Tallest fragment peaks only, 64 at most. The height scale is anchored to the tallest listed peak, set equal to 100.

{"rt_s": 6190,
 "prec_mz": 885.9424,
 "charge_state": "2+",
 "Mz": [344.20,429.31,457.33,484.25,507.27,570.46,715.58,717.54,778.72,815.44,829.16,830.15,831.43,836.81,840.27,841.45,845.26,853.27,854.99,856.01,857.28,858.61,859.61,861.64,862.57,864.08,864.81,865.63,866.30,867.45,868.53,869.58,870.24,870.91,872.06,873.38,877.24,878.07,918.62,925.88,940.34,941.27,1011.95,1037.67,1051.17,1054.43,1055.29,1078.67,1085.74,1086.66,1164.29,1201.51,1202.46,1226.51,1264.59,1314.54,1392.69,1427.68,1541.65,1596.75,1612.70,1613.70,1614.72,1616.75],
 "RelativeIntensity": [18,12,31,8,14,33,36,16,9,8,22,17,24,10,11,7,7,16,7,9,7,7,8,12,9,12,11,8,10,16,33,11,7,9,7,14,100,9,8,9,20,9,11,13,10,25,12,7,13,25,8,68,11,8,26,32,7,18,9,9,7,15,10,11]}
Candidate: [TMT6plex]-NLIFNSC[Carbamidomethyl]GEQGFR
Confidence: very high, 99%
Modified residues: a TMT 6/10/11-plex tag on the N-terminus and carbamidomethylation on C7
Formula: C74[13C]4H120N21[15N]O23S
Error: -1.1 ppm
Share of listed intensity explained: 51%
Protein: F-box only protein 17 (FBXO17, Q96EF6)
Protein positions: 108-120
Taxon: Homo sapiens
Precursor neutral mass: 1769.870 Da
Residues whose order the peaks leave open: G8-E9, G11-F12
Fragment assignments:
b1+: 344.20
a2+: 429.31
b2+: 457.33
y4+: 507.27
b3+: 570.46
b4+: 717.54
b5+: 831.43
y7+: 853.27
parent-H2O++: 877.24
b6+: 918.62
y8+: 940.34
y8+ M+1: 941.27
y9+: 1054.43
y9+ M+1: 1055.29
b7+: 1078.67
y10+: 1201.51
y10+ M+1: 1202.46
b9+: 1264.59
y11+: 1314.54
b10+: 1392.69
y12+: 1427.68
b12+: 1596.75

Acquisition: Source species: Homo sapiens. Proteolysis was carried out with trypsin. Instrument: Orbitrap Fusion Lumos (fragmentation by CID). MS2 resolution: low (0.5 m/z tolerance).